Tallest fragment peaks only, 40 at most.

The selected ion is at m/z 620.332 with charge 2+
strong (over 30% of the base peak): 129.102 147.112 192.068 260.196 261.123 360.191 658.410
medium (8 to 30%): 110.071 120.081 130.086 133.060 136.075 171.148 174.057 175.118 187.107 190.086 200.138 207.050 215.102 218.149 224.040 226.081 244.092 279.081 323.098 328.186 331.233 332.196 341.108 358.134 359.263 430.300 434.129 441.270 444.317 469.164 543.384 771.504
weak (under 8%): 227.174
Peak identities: {"129.10": "y1-H2O", "130.09": "y1-NH3", "147.11": "y1", "200.14": "y2-H2O", "218.15": "y2", "226.08": "b2", "323.10": "b3-H2O", "328.19": "IDV internal", "331.23": "y3", "341.11": "b3", "358.13": "NDQ internal", "441.27": "y8-H2O++", "444.32": "y4", "469.16": "b4", "543.38": "y5", "658.41": "y6"}
Sequence: (pyro)-QNDQIDVLLAK
Confidence in the match: likely, 65%
Other possibilities: (pyro)-QNDQIDVLIAK (unlikely, 30%)
Precursor neutral mass: 1238.649 Da

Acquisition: The digesting enzyme was trypsin. The instrument was Q Exactive HF.